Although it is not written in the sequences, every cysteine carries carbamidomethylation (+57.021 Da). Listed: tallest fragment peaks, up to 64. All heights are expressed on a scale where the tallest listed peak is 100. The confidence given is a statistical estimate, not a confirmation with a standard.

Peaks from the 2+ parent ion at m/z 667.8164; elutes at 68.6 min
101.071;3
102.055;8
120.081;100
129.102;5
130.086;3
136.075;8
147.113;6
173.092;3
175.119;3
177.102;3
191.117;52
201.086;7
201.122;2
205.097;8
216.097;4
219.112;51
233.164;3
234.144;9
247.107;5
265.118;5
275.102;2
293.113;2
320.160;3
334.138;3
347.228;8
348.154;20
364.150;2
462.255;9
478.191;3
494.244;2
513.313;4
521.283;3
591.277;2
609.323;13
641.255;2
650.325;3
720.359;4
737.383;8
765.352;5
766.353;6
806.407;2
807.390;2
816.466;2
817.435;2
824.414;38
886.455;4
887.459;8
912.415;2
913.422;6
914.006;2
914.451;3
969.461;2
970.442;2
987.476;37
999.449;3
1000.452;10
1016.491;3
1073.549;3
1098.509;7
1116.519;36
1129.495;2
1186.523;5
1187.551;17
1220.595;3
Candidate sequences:
1. FAEYSQFDLSK - 0.99
Calculated mass: 1333.6190 Da; Error: -0.6 ppm; Matched intensity: 81%; Cleavages seen: 10 of 10; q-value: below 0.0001; Order not shown by the fragments: none
Peak labels:
y1 +K 147.113
y2 +S 234.144
y3 +L 347.228
y4 +D 462.255
y5 +F 609.323
y6 +Q 737.383
y7 +S 824.414
y8 +Y 987.476
y8²⁺ 494.244
y9 +E 1116.519
y10 +A 1187.551
b2 +FA 219.112
b3 +E 348.154
y1-H2O 129.102
y1-NH3 130.086
y6-NH3 720.359
y7-H2O 806.407
y7-NH3 807.390
y8-H2O 969.461
y8-NH3 970.442
y9-H2O 1098.509
a2 191.117
a3 320.160
int AE-CO 173.092
int AE 201.086
int LS 201.122
int SQ 216.097
int EY-CO 265.118
int EY-H2O 275.102
int EY 293.113
int AEY 364.150
int SQFD 478.191
immonium Q 101.071
immonium E 102.055
immonium F 120.081
immonium Y 136.075
Probably co-isolated: FGESFDEAQFR (2+), giving y1 175.119, b2 205.097, b3 334.138, y4 521.283, y5 650.325, y6 765.352, y7 912.415, y8 999.449

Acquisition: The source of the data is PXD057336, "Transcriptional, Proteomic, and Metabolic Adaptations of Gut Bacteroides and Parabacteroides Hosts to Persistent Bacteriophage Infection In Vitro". The peptides result from digestion with trypsin. Setup: Orbitrap Exploris 480, HCD.